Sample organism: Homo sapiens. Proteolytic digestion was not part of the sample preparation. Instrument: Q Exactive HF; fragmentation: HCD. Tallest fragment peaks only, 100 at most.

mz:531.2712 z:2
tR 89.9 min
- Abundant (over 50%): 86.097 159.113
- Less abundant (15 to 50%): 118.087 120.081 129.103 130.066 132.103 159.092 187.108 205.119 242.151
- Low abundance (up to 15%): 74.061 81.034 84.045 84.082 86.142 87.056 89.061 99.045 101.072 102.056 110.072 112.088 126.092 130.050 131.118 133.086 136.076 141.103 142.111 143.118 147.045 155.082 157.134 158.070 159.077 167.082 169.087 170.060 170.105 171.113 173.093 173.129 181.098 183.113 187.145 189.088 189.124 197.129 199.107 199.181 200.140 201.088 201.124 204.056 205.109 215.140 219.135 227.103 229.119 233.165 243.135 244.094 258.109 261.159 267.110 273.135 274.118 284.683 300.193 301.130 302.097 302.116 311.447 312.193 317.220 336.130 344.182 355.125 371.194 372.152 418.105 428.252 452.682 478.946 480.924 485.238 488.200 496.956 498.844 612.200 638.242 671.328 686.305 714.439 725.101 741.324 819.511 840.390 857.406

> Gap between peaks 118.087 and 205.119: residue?
The observed gap, 87.032, agrees with the residue mass of serine (S), 87.032.

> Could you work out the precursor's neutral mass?
1060.528 Da; that is (m/z − 1.00728) times 2.

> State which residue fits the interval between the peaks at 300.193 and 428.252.
The interval measures 128.059 and matches glutamine (Q), residue mass 128.059.

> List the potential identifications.
SVLQENWSV (98%)

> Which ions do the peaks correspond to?
84.045: immonium E-H2O | 86.097: immonium L/I | 87.056: immonium N | 101.072: immonium Q | 102.056: immonium E | 118.087: y1 | 159.092: immonium W | 159.113: a2 | 187.108: b2 | 205.119: y2 | 300.193: b3 | 371.194: int(LQE) | 372.152: int(QEN) | 428.252: b4 | 485.238: int(LQEN) | 840.390: b7-NH3

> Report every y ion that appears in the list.
y1 and y2.

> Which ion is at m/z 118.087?
It is y1 at m/z 118.087: the last residue (V), charge 1+.

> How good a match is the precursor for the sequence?
We calculate m/z 531.2667, so the error is +8.4 ppm.

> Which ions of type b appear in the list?
b2, b3 and b4.